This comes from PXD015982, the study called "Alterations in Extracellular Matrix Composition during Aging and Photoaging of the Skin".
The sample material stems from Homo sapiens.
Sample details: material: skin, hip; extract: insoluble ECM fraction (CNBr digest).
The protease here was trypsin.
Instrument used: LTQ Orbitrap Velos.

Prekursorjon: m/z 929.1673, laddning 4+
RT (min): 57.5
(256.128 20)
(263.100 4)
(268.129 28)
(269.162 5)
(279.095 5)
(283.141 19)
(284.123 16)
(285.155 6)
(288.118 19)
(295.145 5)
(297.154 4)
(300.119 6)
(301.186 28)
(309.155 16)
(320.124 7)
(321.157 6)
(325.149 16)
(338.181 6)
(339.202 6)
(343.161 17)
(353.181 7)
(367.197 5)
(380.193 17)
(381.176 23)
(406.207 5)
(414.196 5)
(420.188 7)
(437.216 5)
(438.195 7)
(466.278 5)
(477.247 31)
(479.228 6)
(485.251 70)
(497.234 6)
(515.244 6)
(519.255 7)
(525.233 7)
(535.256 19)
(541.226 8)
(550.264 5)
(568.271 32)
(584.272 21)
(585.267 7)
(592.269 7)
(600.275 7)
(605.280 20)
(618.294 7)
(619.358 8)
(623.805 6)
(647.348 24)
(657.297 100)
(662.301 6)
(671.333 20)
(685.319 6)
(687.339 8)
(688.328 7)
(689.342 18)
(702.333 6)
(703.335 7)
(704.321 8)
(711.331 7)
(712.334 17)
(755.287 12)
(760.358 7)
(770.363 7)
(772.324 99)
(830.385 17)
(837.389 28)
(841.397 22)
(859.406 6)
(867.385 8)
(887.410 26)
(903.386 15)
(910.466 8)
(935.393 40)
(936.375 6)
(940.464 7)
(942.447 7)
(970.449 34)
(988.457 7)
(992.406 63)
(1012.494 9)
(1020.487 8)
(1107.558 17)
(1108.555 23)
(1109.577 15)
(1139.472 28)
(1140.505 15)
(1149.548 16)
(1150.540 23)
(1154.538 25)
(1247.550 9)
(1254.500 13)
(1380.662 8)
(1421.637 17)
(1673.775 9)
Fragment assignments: {"338.181": "y2 +YR", "485.251": "y3 +F", "600.275": "y4 +D", "657.297": "y5 +G", "772.324": "y6 +D", "935.393": "y7 +Y", "992.406": "y8 +G", "1139.472": "y9 +F", "1254.500": "y10 +D", "283.141": "b3 +GPQ", "605.280": "b6 +GHQ", "662.301": "b7 +G", "830.385": "b9 +PA", "887.410": "b10 +G", "1154.538": "b13 +PP(ox)G", "1421.637": "b16 +P(ox)PG", "711.331": "b16^2+", "970.449": "b22^2+", "321.157": "y2-NH3", "755.287": "y6-NH3", "702.333": "b16-H2O^2+", "1140.505": "b27-NH3^2+", "263.100": "int. DF", "268.129": "int. GPP(ox)", "279.095": "int. YD", "284.123": "int. P(ox)GP(ox)", "309.155": "int. GPPG", "320.124": "int. DFG", "325.149": "int. GPP(ox)G", "381.176": "int. PP(ox)GP(ox)", "406.207": "int. PGPPG", "438.195": "int. P(ox)GP(ox)PG", "519.255": "int. PGP(ox)PGP"}
Best hit: GPQGHQGPAGPP(ox)GP(ox)PGP(ox)PGPPGVSGGGYDFGYDGDFYR (5%); else GPQGHQGPAGP(ox)PGPP(ox)GP(ox)PGPPGVSGGGYDFGYDGDFYR (5%); else GPQGHQGPAGP(ox)PGP(ox)PGPP(ox)GPPGVSGGGYDFGYDGDFYR (5%); else GPQGHQGPAGP(ox)PGP(ox)PGPPGPP(ox)GVSGGGYDFGYDGDFYR (5%)
The fragments leave the site open.
Observed mass: 3712.640 Da